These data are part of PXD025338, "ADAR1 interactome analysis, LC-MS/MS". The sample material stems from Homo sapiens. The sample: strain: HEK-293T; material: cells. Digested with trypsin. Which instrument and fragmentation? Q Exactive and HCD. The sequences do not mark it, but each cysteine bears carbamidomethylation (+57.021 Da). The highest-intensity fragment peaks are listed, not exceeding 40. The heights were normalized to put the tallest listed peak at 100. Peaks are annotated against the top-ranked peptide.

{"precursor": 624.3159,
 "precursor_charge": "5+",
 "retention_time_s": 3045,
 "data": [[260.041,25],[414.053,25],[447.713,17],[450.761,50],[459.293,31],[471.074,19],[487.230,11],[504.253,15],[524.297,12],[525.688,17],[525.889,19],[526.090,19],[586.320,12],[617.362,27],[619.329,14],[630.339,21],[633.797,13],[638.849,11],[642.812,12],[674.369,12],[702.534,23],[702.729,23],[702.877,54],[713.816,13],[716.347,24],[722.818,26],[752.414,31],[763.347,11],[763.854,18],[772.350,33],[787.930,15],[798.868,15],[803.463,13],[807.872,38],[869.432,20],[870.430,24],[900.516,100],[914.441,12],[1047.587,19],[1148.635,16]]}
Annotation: {"459.293": "y4", "617.362": "y6 +SA", "803.463": "y8 +SV", "900.516": "y9 +P", "450.761": "y9++", "1047.587": "y10 +F", "524.297": "y10++", "1148.635": "y11 +T", "638.849": "y12++ +Q", "674.369": "y13++ +A", "702.877": "y14++ +G", "752.414": "y15++ +V", "787.930": "y16++ +A", "642.812": "b11++", "722.818": "b12++ +C", "772.350": "b13++ +V", "807.872": "b14++ +A", "630.339": "y12-NH3++", "633.797": "b11-H2O++", "713.816": "b12-H2O++", "763.347": "b13-H2O++", "798.868": "b14-H2O++", "763.854": "b13-H2O++ isotope"}
Candidate: EGPAHEPKFQYCVAVGAQTFPSVSAPSKK (fairly high, 90%)
Formula: C140H213N37O42S; Intensity explained: 65%; Bonds covered: 13 of 28; Protein: Double-stranded RNA-specific adenosine deaminase (ADAR, P55265); Neutral mass: 3116.543 Da; Order not fixed by the main ion series: E1-Y11, S22-V23, S24-A25, P26-K29